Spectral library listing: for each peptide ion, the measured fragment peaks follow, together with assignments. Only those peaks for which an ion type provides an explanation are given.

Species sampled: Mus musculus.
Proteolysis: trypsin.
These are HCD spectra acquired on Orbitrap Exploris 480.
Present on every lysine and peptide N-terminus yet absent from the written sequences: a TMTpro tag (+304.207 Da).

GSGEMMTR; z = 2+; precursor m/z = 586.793
175.120, 1.00 <y1>
635.335, 0.78 <b4>
766.376, 0.68 <b5>
538.250, 0.55 <y4>
259.142, 0.31 <y2-NH3>
158.093, 0.22 <y1-NH3>
897.420, 0.18 <b6>
276.168, 0.18 <y2>
738.382, 0.12 <a5>
607.340, 0.11 <a4>
390.183, 0.11 <y3-NH3>
577.788, 0.10 <prec-H2O^2>
449.270, 0.09 <b2>
811.346, 0.08 <y7>
506.292, 0.07 <b3>
667.293, 0.06 <y5>
305.215, 0.06 <whole tag>
724.313, 0.06 <y6>
274.105, 0.06 <int SGE>
407.209, 0.05 <y3>
869.421, 0.05 <a6>
748.367, 0.05 <b5-H2O>
157.109, 0.05 <y1-H2O>
521.225, 0.04 <y4-NH3>
Chance of being right: 0.99

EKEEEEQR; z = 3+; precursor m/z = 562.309
303.180, 1.00 <y2>
175.120, 0.59 <y1>
627.352, 0.33 <b5^2>
432.223, 0.27 <y3>
691.874, 0.27 <b6^2>
690.310, 0.19 <y5>
498.307, 0.13 <b3^2>
305.216, 0.11 <whole tag>
626.331, 0.11 <y7^2>
286.152, 0.10 <y2-NH3>
434.259, 0.10 <b1>
433.784, 0.09 <b2^2>
158.093, 0.07 <y1-NH3>
819.349, 0.07 <y6>
285.169, 0.04 <y2-H2O>
Chance of being right: 0.99

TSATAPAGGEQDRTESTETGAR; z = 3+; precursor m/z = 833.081
736.422, 1.00 <b5>
175.120, 0.97 <y1>
404.228, 0.87 <y4>
554.276, 0.77 <y10^2>
665.382, 0.57 <b4>
827.411, 0.56 <prec-NH3^3>
721.350, 0.40 <y7>
951.442, 0.36 <y9>
1744.780, 0.35 <y17-NH3>
406.265, 0.35 <b1>
1107.547, 0.30 <y10>
881.409, 0.29 <y17^2>
564.334, 0.25 <b3>
718.409, 0.23 <b5-H2O>
850.395, 0.22 <y8>
967.452, 0.21 <y19^2>
904.510, 0.21 <b7>
916.929, 0.21 <y18^2>
1090.522, 0.20 <y10-NH3>
158.093, 0.20 <y1-NH3>
387.201, 0.19 <y4-NH3>
493.297, 0.18 <b2>
286.152, 0.18 <y3-NH3>
647.372, 0.18 <b4-H2O>
676.322, 0.17 <y12^2 13C>
1576.699, 0.17 <y15-NH3>
815.409, 0.16 <b14-H2O^2>
634.319, 0.15 <y6>
675.820, 0.14 <y12^2>
545.764, 0.13 <y10-NH3^2>
667.305, 0.12 <y12-NH3^2>
708.424, 0.12 <a5>
Chance of being right: 0.99

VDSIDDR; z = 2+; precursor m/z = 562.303
290.148, 1.00 <y2>
175.120, 0.74 <y1>
605.292, 0.48 <y5>
834.458, 0.19 <b5>
606.345, 0.16 <b3>
519.313, 0.15 <b2>
158.093, 0.09 <y1-NH3>
273.121, 0.08 <y2-NH3>
404.285, 0.08 <b1>
388.149, 0.07 <y3-NH3>
691.436, 0.06 <a4>
305.216, 0.05 <whole tag>
720.319, 0.04 <y6>
719.430, 0.04 <b4>
376.290, 0.04 <a1>
405.176, 0.03 <y3>
588.335, 0.03 <b3-H2O>
553.299, 0.02 <prec-H2O^2>
949.491, 0.02 <b6>
431.180, 0.02 <int DSID>
587.281, 0.02 <y5-H2O>
703.292, 0.02 <y6-NH3>
518.260, 0.02 <y4>
578.349, 0.01 <a3>
231.063, 0.01 <int DD>
185.057, 0.01 <int DS-H2O>
272.137, 0.01 <y2-H2O>
701.421, 0.01 <b4-H2O>
203.068, 0.01 <int DS>
588.265, 0.01 <y5-NH3>
157.109, 0.01 <y1-H2O>
816.450, 0.01 <b5-H2O>
Chance of being right: 0.99

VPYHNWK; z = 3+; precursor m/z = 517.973
404.285, 1.00 <b1>
664.403, 0.74 <b3>
451.323, 0.37 <y1>
637.404, 0.31 <y2>
751.447, 0.24 <y3>
636.408, 0.23 <a3>
305.216, 0.15 <whole tag>
376.290, 0.14 <a1>
252.111, 0.12 <int HN>
444.758, 0.08 <y4^2>
458.257, 0.08 <b5^2>
501.338, 0.08 <b2>
401.235, 0.06 <b4^2>
734.420, 0.06 <y3-NH3>
512.229, 0.05 <int PYHN>
273.137, 0.04 <int YH-CO>
888.508, 0.04 <y4>
398.185, 0.04 <int PYH>
574.817, 0.04 <y6^2>
436.245, 0.04 <y4-NH3^2>
159.093, 0.03 <imm. W>
773.467, 0.03 <a4>
801.463, 0.03 <b4>
301.132, 0.03 <int YH>
566.805, 0.02 <y6-NH3^2 13C>
1148.627, 0.02 <y6>
698.308, 0.02 <int PYHNW>
566.303, 0.02 <y6-NH3^2>
136.077, 0.02 <imm. Y>
438.192, 0.02 <int HNW>
224.116, 0.02 <int HN-CO>
1051.567, 0.01 <y5>
871.483, 0.01 <y4-NH3>
415.175, 0.01 <int YHN>
Chance of being right: 0.99